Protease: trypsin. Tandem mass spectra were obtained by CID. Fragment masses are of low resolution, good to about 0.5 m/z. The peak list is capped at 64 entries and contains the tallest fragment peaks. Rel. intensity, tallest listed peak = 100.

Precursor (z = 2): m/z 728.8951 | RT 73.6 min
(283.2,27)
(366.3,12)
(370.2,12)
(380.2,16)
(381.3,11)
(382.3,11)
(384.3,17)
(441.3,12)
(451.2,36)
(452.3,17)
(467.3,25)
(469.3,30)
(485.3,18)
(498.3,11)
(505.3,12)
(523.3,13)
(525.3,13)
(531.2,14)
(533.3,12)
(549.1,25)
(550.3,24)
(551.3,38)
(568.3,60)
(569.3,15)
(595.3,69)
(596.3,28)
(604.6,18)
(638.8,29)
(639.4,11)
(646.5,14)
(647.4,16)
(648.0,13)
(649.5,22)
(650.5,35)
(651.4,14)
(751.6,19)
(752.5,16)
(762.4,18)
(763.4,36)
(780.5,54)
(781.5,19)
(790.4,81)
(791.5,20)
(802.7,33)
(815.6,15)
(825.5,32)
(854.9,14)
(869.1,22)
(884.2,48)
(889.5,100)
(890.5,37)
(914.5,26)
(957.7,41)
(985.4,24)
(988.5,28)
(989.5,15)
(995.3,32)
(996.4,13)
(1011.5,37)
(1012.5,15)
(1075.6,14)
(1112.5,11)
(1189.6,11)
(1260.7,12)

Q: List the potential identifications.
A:
  VPANSVVIPGTQM(+15.99)K (99%)

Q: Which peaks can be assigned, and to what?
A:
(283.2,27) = unassigned
(366.3,12) = unassigned
(370.2,12) = unassigned
(380.2,16) = unassigned
(381.3,11) = unassigned
(382.3,11) = b4
(384.3,17) = unassigned
(441.3,12) = a5
(451.2,36) = b5-H2O
(452.3,17) = unassigned
(467.3,25) = unassigned
(469.3,30) = b5
(485.3,18) = unassigned
(498.3,11) = unassigned
(505.3,12) = unassigned
(523.3,13) = y4
(525.3,13) = unassigned
(531.2,14) = unassigned
(533.3,12) = unassigned
(549.1,25) = unassigned
(550.3,24) = unassigned
(551.3,38) = b6-NH3
(568.3,60) = b6
(569.3,15) = b6 M+1
(595.3,69) = y11++
(596.3,28) = unassigned
(604.6,18) = unassigned
(638.8,29) = unassigned
(639.4,11) = unassigned
(646.5,14) = unassigned
(647.4,16) = unassigned
(648.0,13) = unassigned
(649.5,22) = b7-H2O
(650.5,35) = unassigned
(651.4,14) = unassigned
(751.6,19) = unassigned
(752.5,16) = unassigned
(762.4,18) = b8-H2O
(763.4,36) = b8-NH3
(780.5,54) = b8
(781.5,19) = b8 M+1
(790.4,81) = y7
(791.5,20) = y7 M+1
(802.7,33) = unassigned
(815.6,15) = unassigned
(825.5,32) = unassigned
(854.9,14) = unassigned
(869.1,22) = unassigned
(884.2,48) = unassigned
(889.5,100) = y8
(890.5,37) = y8 M+1
(914.5,26) = unassigned
(957.7,41) = unassigned
(985.4,24) = unassigned
(988.5,28) = y9
(989.5,15) = y9 M+1
(995.3,32) = unassigned
(996.4,13) = unassigned
(1011.5,37) = unassigned
(1012.5,15) = unassigned
(1075.6,14) = y10
(1112.5,11) = unassigned
(1189.6,11) = y11
(1260.7,12) = y12